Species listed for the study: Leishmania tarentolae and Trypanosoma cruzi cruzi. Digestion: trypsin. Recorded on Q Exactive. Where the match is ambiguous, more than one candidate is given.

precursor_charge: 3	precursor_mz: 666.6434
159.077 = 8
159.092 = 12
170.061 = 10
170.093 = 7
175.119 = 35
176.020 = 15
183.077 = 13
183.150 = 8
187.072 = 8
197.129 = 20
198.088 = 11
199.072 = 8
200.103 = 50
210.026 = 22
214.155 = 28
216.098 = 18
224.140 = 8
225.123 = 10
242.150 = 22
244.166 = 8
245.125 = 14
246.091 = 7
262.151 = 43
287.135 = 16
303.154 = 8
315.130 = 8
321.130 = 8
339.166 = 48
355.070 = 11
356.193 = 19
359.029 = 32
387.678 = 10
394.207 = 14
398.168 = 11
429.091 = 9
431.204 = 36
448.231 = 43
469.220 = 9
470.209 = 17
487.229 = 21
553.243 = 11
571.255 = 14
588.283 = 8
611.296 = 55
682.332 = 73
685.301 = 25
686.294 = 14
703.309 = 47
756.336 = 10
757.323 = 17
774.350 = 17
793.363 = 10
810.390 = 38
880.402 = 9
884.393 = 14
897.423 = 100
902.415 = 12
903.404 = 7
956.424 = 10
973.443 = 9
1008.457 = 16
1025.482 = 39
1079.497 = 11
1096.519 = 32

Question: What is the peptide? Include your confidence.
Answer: QLNMTDAQAQSQAYWSR, secure, 99%

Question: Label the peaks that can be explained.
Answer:
ion	m/z
y1+	175.119
y2+	262.151
y3+	448.231
y4+	611.296
y5+	682.332
y6+	810.390
y7+	897.423
y8+	1025.482
y9+	1096.519
b2+	242.150
b3+	356.193
b5+	588.283
b6+	703.309
b7+	774.350
b9+	973.443
y2-NH3+	245.125
y3-NH3+	431.204
y6-NH3+	793.363
y7-NH3+	880.402
y8-NH3+	1008.457
y9-NH3+	1079.497
b2-H2O+	224.140
b2-NH3+	225.123
b3-NH3+	339.166
b4-H2O+	469.220
b4-NH3+	470.209
b5-NH3+	571.255
b6-H2O+	685.301
b7-NH3+	757.323
b8-H2O+	884.393
b9-NH3+	956.424
a2+	214.155
internal DA-CO	159.077
internal DA	187.072
internal QS-H2O	198.088
internal AQ	200.103
internal QS	216.098
internal NM	246.091
internal AQS	287.135
internal DAQ	315.130
imm. W	159.092

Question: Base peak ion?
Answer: m/z 897.423 is identified as y7+, representing the last 7 residues (SQAYWSR), charge 1+.